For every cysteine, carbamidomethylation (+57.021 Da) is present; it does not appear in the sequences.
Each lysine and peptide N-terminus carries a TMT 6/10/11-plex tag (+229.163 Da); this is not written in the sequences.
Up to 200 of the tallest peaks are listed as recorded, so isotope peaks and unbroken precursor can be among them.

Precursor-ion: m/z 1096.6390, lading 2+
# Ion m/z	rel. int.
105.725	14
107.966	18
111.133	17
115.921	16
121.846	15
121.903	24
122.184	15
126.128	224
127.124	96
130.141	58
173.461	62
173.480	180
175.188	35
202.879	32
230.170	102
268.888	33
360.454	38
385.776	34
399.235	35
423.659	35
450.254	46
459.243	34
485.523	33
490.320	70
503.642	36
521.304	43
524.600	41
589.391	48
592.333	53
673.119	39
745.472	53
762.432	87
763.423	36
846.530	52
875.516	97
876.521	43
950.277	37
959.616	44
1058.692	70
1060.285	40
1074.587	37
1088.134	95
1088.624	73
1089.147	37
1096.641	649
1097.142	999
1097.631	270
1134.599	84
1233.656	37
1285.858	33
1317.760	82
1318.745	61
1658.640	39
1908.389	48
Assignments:
ion	m/z
y2 +NK	490.32
y3 +V	589.39
y5 +GV	745.47
y6 +T	846.53
y7 +L	959.62
y8 +V	1058.69
y11 +SGD	1317.76
b2 +YG	450.25
b4 +AA	592.33
b6 +GL	762.43
b7 +L	875.52
b10 +SGD	1134.60
b11 +V	1233.66
precursor-NH3^2	1088.13
precursor^2	1096.64
tag ion	230.17
reporter	126.13
reporter	127.12
reporter	130.14
b7 iso1	876.52
precursor^2 iso1	1097.14
ID: YGAAGLLSGDVLTGVVNK
Confidence: very high
Lower-ranked matches: none found
Modified residues: only the fixed ones | Molecular formula: C93[13C]8H168N22[15N]2O29 | Intensity explained: 67% | Cleavages seen: 10 of 17 | Protein: Flagellar associated protein (CHLRE_14g614850v5, A0A2K3CXH6) | Protein positions: 222-239 | Protein's organism: Chlamydomonas reinhardtii | Observed mass: 2191.263 Da

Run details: Source organism: Chlamydomonas reinhardtii. Conditions of this sample: material: extracellular vesicles from culture medium. Proteins were digested with trypsin. Note that the data were acquired on Orbitrap Fusion with HCD fragmentation.